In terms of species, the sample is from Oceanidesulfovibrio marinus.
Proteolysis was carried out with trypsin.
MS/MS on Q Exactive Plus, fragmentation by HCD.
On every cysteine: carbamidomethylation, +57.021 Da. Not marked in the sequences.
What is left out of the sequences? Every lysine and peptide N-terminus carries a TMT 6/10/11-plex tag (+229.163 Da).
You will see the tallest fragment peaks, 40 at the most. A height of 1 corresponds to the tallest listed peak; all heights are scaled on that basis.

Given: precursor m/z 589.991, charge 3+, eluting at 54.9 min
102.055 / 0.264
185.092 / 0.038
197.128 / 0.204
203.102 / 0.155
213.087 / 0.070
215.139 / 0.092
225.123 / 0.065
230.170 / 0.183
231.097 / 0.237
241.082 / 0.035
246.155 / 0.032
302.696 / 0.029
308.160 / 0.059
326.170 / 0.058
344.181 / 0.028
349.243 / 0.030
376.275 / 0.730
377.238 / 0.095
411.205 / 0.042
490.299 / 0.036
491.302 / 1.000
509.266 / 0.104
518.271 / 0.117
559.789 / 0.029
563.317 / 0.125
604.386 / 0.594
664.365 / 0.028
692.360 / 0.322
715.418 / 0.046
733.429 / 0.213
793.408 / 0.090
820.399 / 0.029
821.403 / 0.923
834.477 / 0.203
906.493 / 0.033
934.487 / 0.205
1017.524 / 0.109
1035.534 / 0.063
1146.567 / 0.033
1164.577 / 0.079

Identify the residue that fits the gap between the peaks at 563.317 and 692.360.
That is a gap of 129.043, so it matches glutamate (E) (residue mass 129.043).

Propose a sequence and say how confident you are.
FWEEITELDK, 0.99

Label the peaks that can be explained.
102.055 → imm(E)
197.128 → internal IT-H2O
203.102 → internal TE-CO
213.087 → internal TE-H2O
215.139 → internal IT
230.170 → cleaved tag
231.097 → internal TE
246.155 → y2++
302.696 → y3++
326.170 → internal EIT-H2O
344.181 → internal EIT
349.243 → a1
376.275 → y1
377.238 → b1
491.302 → y2
563.317 → b2
604.386 → y3
664.365 → a3
692.360 → b3
715.418 → y4-H2O
733.429 → y4
793.408 → a4
821.403 → b4
834.477 → y5
906.493 → a5
934.487 → b5
1017.524 → b6-H2O
1035.534 → b6
1146.567 → b7-H2O
1164.577 → b7

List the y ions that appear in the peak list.
y1, y2, y3, y4 and y5.

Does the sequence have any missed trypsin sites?
No, none.

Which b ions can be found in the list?
b1, b2, b3, b4, b5, b6 and b7.

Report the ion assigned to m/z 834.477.
Ion: y5. m/z: 834.477. Corresponds to the last 5 residues (TELDK), charge 1+.